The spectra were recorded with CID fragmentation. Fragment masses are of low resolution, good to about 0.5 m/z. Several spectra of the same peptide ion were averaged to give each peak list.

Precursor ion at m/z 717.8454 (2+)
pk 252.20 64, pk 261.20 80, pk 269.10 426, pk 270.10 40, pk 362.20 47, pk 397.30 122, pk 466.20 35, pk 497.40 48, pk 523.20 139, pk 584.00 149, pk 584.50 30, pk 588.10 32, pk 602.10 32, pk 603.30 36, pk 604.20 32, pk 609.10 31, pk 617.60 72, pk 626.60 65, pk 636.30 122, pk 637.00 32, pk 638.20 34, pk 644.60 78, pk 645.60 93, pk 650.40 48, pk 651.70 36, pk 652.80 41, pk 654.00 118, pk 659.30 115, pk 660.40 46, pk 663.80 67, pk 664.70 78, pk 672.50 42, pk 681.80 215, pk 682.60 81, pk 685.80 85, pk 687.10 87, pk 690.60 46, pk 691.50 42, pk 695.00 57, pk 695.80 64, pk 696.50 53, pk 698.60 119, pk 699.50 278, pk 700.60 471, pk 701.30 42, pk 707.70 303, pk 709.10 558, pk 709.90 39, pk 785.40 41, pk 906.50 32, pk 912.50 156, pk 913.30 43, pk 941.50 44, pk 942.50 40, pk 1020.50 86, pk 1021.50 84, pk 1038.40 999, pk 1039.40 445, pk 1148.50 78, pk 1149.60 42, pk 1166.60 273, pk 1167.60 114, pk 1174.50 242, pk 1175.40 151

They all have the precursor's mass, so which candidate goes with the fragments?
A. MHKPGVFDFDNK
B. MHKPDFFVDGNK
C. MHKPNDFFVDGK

A

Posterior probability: 99%
Matched peaks:
261.20  y2
269.10  b2
397.30  b3
466.20  a4
523.20  y4
584.00  y10 2+
638.20  y5
650.40  b6
709.10  p-H2O 2+
785.40  y6
912.50  b8
941.50  y8
1020.50  y9-H2O
1038.40  y9
1039.40  y9 isotope
1148.50  y10-H2O
1166.60  y10
1167.60  y10 isotope
1174.50  b10
1175.40  b10 isotope